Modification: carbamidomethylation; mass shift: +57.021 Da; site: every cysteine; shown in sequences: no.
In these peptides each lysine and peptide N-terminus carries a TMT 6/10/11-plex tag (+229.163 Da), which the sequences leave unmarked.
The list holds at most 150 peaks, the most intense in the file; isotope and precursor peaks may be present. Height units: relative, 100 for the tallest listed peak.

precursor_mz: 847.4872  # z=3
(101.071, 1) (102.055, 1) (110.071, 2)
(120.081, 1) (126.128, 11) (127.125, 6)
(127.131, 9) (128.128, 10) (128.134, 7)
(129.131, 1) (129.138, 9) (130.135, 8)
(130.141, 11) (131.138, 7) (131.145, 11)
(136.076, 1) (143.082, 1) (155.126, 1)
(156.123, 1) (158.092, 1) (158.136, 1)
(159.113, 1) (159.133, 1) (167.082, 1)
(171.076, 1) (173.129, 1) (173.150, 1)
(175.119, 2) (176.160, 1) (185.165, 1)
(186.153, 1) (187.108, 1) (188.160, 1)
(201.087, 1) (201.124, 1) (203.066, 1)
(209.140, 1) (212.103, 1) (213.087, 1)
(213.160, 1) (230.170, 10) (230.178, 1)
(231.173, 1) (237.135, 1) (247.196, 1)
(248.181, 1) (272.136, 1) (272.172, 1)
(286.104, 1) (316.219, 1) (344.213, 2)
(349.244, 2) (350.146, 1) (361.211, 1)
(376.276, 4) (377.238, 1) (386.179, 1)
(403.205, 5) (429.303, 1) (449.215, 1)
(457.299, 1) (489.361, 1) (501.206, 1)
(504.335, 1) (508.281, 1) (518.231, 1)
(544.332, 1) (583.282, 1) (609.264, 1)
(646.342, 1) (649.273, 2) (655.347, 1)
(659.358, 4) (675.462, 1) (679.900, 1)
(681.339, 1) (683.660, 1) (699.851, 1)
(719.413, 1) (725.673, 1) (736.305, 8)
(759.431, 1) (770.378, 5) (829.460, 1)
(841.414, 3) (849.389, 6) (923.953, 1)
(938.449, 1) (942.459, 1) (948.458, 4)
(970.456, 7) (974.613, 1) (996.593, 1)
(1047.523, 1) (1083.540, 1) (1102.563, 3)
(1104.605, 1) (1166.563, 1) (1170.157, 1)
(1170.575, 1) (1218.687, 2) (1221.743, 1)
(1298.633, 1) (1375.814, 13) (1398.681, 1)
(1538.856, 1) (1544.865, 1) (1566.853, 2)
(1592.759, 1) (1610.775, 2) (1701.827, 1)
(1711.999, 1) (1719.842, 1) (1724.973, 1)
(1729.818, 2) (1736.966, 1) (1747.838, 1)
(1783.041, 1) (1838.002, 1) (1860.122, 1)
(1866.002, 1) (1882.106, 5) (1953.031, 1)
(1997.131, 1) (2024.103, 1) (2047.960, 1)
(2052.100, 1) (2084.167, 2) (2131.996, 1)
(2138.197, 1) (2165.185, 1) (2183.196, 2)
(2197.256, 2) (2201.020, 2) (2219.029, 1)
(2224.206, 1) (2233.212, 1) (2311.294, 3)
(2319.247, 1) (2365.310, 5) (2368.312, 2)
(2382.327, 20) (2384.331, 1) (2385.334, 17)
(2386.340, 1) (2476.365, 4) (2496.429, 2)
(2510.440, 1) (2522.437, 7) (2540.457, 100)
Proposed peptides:
1. NLSDVATKQEGLESVLK with a sodium ion in place of a proton (+21.982 Da) (unlocalised) (confidence 0.40)
Labelled peaks:
imm Q	101.071
imm E	102.055
reporter	126.128
reporter	127.125
reporter	127.131
reporter	128.128
reporter	128.134
reporter	129.131
reporter	129.138
reporter	130.135
reporter	130.141
reporter	131.138
reporter	131.145
whole tag	230.170
whole tag isotope	231.173
a1+	316.219
b1+	344.213
y1+	376.276
a2+	429.303
b2+	457.299
y2+	489.361
b3+	544.332
b4+	659.358
y4+	675.462
b6+	829.460
y7+	974.613
a10+	1538.856
b10+	1566.853
y11+	1711.999
b12+	1736.966
y12+	1783.041
a13+	1838.002
b13+	1866.002
y13+	1882.106
b14+	1953.031
y14+	1997.131
a15+	2024.103
b15+	2052.100
y15+	2084.167
b16+	2165.185
y16+	2197.256
p+	2540.457

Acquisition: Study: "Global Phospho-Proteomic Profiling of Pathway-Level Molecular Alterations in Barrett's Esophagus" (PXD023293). The sample under study is from Homo sapiens. Recorded for this sample: material: esophageal biopsy; multiplexed: Barrett's esophagus, paired adjacent normal and non-Barrett's control biopsies. Protease: trypsin. The data come from Q Exactive HF-X. Charge deconvolution was applied to those fragments whose charge was readable.